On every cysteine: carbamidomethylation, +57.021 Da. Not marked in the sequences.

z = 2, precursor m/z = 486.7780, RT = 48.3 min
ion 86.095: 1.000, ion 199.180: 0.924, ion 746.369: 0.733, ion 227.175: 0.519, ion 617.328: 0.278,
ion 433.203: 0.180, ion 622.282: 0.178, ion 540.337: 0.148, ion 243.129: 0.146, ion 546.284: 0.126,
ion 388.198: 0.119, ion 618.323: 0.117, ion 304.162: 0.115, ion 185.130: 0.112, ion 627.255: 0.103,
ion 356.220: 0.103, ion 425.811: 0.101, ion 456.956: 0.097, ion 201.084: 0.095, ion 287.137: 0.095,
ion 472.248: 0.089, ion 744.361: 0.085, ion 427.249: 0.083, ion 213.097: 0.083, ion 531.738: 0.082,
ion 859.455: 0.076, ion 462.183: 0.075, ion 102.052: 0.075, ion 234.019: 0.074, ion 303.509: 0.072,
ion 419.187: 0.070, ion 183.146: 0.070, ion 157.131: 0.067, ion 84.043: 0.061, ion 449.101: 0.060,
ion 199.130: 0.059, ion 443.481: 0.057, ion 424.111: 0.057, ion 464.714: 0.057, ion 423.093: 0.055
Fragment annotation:
304.162	y2 +ER
433.203	y3 +E
546.284	y4 +L
617.328	y5 +A
746.369	y6 +E
859.455	y7 +L
227.175	b2 +LL
356.220	b3 +E
427.249	b4 +A
540.337	b5 +L
287.137	y2-NH3
199.180	a2
185.130	internal-AL
86.095	immonium L/I
Proposed peptide: LLEALEER
Match probability: 90%
Modifications: none
Elemental formula: C42H73N11O15
Theoretical neutral mass: 971.5288 Da
Share of listed intensity explained: 67%
Bond coverage: 6 of 7
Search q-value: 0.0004
Protein: Transcription factor E (tfeA, I3R3U0)
Location: 100-107
Stretches of unproven order: E7-R8

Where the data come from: Derived from Haloferax mediterranei ATCC 33500. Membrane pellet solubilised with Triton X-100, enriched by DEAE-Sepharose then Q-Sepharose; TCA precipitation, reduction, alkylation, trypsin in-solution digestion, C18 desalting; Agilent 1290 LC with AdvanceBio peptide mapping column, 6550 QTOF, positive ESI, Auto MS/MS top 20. Experimental condition: strain: R-4 (ATCC 33500); material: membrane fraction (detergent micelles); genotype: wild type; treatment: anaerobic with 50 mM nitrate (denitrifying); time: 6 days anaerobic incubation; medium: 20% salt water with 0.5% yeast extract; extract: Triton X-100 solubilised membrane proteins; method: reversed-phase peptide LC, positive ESI QTOF, Auto MS/MS. The digesting enzyme was trypsin. Peptides were fragmented with CID.